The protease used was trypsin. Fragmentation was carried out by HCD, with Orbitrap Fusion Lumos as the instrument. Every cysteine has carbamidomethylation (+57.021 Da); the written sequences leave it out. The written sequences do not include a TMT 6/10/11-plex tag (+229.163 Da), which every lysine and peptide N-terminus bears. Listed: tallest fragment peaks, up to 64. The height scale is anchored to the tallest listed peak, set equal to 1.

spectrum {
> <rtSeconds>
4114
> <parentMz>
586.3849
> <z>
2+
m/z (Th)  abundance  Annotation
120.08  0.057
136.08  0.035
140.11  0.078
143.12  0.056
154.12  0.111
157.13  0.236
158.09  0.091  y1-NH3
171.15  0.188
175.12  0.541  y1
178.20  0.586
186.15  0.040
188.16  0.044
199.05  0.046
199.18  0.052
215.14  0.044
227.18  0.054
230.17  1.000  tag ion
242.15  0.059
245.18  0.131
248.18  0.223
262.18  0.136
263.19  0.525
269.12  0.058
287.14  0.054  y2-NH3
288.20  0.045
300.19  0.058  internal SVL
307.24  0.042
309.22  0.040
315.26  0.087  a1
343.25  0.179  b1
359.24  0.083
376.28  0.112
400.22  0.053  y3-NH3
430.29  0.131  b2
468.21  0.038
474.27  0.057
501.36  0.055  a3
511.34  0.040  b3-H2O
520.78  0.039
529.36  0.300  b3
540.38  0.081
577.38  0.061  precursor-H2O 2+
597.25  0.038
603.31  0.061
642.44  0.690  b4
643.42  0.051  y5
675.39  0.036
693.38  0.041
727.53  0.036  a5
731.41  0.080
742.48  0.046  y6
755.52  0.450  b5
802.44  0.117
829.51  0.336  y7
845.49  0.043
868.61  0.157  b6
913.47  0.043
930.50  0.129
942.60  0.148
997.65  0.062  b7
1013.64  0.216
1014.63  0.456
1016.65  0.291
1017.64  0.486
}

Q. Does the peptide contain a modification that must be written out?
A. No modifications to list.

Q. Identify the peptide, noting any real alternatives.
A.
#1 LSVLLLER - 0.99

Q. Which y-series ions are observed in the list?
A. y1, y5, y6 and y7.

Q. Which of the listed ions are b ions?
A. b1, b2, b3, b4, b5, b6 and b7.

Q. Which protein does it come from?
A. Triokinase/FMN cyclase (Tkfc, Q8VC30), residues 435 to 442; number of other genes with the same peptide: 1.

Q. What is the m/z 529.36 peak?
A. m/z 529.36 is b3: the first 3 residues (LSV), charge 1+.